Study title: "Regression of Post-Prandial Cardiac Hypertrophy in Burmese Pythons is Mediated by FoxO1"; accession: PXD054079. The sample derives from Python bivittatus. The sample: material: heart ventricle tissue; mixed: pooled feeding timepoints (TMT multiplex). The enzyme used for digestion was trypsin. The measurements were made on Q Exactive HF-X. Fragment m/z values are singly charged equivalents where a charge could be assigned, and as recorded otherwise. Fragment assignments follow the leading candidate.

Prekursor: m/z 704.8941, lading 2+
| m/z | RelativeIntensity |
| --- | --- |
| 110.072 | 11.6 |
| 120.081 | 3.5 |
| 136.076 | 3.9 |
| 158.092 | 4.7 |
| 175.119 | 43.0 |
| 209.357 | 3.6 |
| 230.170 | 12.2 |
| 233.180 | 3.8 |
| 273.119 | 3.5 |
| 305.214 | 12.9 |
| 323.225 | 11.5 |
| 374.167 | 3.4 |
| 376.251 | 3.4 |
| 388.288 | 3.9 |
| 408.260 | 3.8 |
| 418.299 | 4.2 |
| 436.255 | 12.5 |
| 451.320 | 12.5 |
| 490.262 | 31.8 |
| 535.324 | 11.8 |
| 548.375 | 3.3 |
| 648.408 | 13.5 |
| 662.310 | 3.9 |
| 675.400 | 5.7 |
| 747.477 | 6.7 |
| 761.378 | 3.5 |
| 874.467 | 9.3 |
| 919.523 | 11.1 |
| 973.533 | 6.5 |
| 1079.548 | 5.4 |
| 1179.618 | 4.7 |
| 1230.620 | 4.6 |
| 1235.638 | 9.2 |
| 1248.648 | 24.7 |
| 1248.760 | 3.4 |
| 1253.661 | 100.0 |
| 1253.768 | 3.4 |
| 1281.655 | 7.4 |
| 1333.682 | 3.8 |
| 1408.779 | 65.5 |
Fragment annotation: 158.092 (y1-NH3) | 175.119 (y1) | 273.119 (y2-NH3) | 305.214 (cleaved tag) | 374.167 (y3-NH3) | 408.260 (a1) | 436.255 (b1) | 490.262 (y4) | 535.324 (b2) | 648.408 (b3) | 662.310 (y6) | 747.477 (b4) | 761.378 (y7) | 874.467 (y8) | 919.523 (b6) | 973.533 (y9) | 1408.779 (precursor)
Top hit: [+304.2071]-MVLVGDVTDR
Est. probability: 99%
Alternatives: none close
Modified residues: a TMTpro tag on the N-terminus
Formula: C54[13C]7H106N14[15N]2O19S
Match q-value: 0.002
From protein: Ribose-phosphate pyrophosphokinase 2 (LOC103053315, A0A9F5MUY6)
Measured neutral mass: 1407.774 Da